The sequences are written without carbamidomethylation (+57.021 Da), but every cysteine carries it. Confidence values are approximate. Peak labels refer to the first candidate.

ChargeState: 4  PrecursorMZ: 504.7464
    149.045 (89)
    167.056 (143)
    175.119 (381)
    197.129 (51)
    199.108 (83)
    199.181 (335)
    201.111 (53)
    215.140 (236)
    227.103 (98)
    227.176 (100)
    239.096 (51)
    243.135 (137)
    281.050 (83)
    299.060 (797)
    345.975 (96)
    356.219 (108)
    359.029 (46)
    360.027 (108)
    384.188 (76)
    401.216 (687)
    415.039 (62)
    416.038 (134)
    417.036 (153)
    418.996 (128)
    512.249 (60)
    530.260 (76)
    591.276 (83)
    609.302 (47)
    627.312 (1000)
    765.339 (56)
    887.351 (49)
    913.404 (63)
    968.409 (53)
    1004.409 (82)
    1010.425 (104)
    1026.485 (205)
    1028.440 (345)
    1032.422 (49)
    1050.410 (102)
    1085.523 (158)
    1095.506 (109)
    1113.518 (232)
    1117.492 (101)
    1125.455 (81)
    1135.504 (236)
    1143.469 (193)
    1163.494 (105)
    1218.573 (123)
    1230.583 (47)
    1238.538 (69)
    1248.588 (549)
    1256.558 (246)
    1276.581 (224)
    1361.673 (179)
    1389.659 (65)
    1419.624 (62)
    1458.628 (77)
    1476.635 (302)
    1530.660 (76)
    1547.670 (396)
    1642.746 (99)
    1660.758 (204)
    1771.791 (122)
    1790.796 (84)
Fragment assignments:
175.119 → y1
401.216 → y3
201.111 → y3++
530.260 → y4
627.312 → y5
1143.469 → y9
1256.558 → y10
1419.624 → y11
1476.635 → y12
1547.670 → y13
1660.758 → y14
227.176 → b2
356.219 → b3
1026.485 → b9
1113.518 → b10
1276.581 → b11
1389.659 → b12
384.188 → y3-NH3
512.249 → y4-H2O
609.302 → y5-H2O
1125.455 → y9-H2O
1238.538 → y10-H2O
1458.628 → y12-H2O
1530.660 → y13-NH3
765.339 → y13-H2O++
1642.746 → y14-H2O
1771.791 → y15-H2O
1095.506 → b10-H2O
199.181 → a2
1085.523 → a10
1248.588 → a11
1361.673 → a12
199.108 → PE-CO internal
215.140 → IE-CO internal
227.103 → PE internal
243.135 → IE internal
Match: IIELAGYLDSYIPEPER, carrying a calcium ion in place of two protons (+37.947 Da) at an undetermined site
Match probability: 0.90

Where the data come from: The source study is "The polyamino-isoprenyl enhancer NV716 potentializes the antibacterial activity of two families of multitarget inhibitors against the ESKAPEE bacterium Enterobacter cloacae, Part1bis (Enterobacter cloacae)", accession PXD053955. Species: Enterobacter cloacae. Sample conditions: strain: ATCC 23355; material: cell lysate; extract: streptavidin enrichment of click-labelled proteins. Protease: trypsin. Instrument used: Q Exactive Plus. Where isotope peaks gave a fragment's charge, it was converted to its singly charged m/z.